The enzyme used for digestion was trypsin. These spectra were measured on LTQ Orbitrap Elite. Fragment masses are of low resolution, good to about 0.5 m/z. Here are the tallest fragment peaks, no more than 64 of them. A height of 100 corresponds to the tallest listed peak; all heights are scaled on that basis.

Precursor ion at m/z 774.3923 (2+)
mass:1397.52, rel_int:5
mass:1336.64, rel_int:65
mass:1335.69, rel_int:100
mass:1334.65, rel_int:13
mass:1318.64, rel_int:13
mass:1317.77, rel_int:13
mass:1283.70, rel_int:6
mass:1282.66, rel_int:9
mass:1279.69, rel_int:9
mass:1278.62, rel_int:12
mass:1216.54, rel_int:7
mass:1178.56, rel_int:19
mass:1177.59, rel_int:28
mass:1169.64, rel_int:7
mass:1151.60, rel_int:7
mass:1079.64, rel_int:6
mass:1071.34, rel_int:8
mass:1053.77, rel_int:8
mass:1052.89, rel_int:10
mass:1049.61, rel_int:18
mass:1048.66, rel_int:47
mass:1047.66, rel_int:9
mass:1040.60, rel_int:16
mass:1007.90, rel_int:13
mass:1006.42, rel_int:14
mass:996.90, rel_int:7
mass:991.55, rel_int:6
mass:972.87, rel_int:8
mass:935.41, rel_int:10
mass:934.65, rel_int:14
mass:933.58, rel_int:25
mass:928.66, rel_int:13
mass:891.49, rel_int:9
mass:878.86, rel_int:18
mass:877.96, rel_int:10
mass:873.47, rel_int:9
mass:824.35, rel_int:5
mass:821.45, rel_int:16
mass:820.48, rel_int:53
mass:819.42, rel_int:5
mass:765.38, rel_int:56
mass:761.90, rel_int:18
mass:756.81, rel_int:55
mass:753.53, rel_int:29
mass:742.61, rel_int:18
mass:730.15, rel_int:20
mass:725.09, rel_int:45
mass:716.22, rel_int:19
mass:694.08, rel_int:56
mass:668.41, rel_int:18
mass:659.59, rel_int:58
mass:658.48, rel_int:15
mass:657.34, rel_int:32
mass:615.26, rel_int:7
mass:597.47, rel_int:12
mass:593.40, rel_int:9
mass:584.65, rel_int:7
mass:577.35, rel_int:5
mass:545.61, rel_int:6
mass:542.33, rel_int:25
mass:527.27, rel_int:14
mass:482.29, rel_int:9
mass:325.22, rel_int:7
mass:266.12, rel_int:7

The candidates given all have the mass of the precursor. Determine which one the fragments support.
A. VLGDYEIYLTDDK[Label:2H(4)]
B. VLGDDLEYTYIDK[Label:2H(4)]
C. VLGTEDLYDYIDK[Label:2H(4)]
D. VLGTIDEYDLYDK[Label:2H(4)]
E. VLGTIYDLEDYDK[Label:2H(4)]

Answer: C

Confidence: 99%
Identified fragments:
- y11, 1335.69
- y11 isotope, 1336.64
- y11-H2O++, 659.59
- precursor-H2O++, 765.38
- y6, 820.48
- y8, 1048.66
- y12++, 725.09
- y5, 657.34
- y9, 1177.59
- y7, 933.58
- y4, 542.33
- y9 isotope, 1178.56
- y11++, 668.41
- y8 isotope, 1049.61
- y6 isotope, 821.45
- y5 isotope, 658.48
- y7 isotope, 934.65
- b9, 1006.42
- y11-NH3, 1318.64
- y11-H2O, 1317.77
- y10, 1278.62
- b8, 891.49
- y10 isotope, 1279.69
- b5-H2O, 482.29
- b8-H2O, 873.47
- b11, 1282.66
- y2, 266.12
- b10, 1169.64
- b6, 615.26
- b10-H2O, 1151.60
- b11 isotope, 1283.70